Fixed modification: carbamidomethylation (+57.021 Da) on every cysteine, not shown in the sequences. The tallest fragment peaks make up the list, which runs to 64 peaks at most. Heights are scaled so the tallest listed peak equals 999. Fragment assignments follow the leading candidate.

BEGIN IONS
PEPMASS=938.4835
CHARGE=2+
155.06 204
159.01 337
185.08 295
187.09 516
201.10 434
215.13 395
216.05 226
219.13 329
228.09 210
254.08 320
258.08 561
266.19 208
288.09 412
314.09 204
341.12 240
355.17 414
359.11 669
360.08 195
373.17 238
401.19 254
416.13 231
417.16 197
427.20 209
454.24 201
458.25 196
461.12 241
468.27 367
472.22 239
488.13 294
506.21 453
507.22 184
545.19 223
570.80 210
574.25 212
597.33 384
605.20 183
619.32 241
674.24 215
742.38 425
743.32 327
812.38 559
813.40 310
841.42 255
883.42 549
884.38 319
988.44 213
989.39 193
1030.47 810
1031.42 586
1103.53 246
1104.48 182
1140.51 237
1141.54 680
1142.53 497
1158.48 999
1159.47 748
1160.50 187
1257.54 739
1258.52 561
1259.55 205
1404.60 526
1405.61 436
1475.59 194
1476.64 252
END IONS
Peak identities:
155.06	y1+ +K[+8.0142]
355.17	y3+ +AE
468.27	y4+ +L
597.33	y5+ +E
812.38	y7+ +SQ
883.42	y8+ +A
1030.47	y9+ +F
1158.48	y10+ +Q
1257.54	y11+ +V
1404.60	y12+ +F
1475.59	y13+ +A
215.13	b2+ +IT
401.19	b4+ +GE
472.22	b5+ +A
619.32	b6+ +F
266.19	y2-H2O+
1140.51	y10-H2O+
570.80	y10-H2O++
254.08	b3-H2O+
454.24	b5-H2O+
187.09	a2+
373.17	a4+
813.40	y7+ 13C
884.38	y8+ 13C
1031.42	y9+ 13C
1159.47	y10+ 13C
1258.52	y11+ 13C
1405.61	y12+ 13C
Shortlist: {"ITGEAFVQFASQELAEK[+8.0142]": "99%"}
Modifications: a heavy SILAC label on K17
Mass error: +1.0 ppm
Matched intensity: 53%
Cleavages seen: 12 of 16
Protein: Heterogeneous nuclear ribonucleoprotein F (HNRNPF, P52597)
Position in protein: 151-167
Taxon: Homo sapiens
Measured neutral mass: 1874.952 Da

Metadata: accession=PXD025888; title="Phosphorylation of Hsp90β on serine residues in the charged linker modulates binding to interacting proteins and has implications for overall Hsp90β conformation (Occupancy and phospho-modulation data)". The sample derives from Homo sapiens. Note that the instrument was Orbitrap Fusion. Fragment tolerance: 0.5 m/z.